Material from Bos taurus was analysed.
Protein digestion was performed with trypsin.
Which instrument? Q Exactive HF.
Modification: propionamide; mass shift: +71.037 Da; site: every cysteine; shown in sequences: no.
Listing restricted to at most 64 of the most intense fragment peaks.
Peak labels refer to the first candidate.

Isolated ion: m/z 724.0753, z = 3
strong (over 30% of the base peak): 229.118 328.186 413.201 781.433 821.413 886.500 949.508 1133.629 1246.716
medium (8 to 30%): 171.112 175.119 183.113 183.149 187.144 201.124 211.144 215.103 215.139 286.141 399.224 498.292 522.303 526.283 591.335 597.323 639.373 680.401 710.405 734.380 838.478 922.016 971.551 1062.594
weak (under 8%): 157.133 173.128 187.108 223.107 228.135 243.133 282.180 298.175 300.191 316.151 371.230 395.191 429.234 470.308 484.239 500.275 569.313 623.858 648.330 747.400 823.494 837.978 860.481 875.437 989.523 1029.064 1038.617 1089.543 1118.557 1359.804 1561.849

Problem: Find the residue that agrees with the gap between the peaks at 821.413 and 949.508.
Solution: They sit 128.095 apart, and that matches lysine (K) (residue mass 128.095).

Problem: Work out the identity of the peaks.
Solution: 175.119: y1 +R, 522.303: y4 +TFV, 734.380: y6 +PD, 821.413: y7 +S, 949.508: y8 +K, 1062.594: y9 +I, 1133.629: y10 +A, 1246.716: y11 +I, 623.858: y11^2, 1359.804: y12 +I, 680.401: y12^2, 1561.849: y14 +SD, 781.433: y14^2, 837.978: y15^2 +I, 886.500: y16^2 +P, 922.016: y17^2 +A, 971.551: y18^2 +V, 1029.064: y19^2 +D, 229.118: b2 +LD, 328.186: b3 +V, 399.224: b4 +A, 710.405: b14-NH3^2, 201.124: a2, 300.191: a3, 371.230: a4, 171.112: VA internal, 183.149: PI-CO internal, 187.108: DV-CO internal, 211.144: PI internal, 215.103: DV internal, 282.180: API internal, 286.141: DVA internal, 298.175: PIS internal, 316.151: ISD internal, 413.201: PISD internal, 429.234: ISDI internal, 526.283: PISDI internal, 639.373: PISDII internal, 838.478: y15^2 M+1

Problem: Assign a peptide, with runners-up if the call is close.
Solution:
1. LDVAPISDIIAIKSPDTFVR | near certain, 99%
Likely co-fragmented peptide: TLLEEIVDISSAR, charge 2, m/z 723.40; its peaks: 215.139: b2, 648.330: y6, 747.400: y7, 860.481: y8, 989.523: y9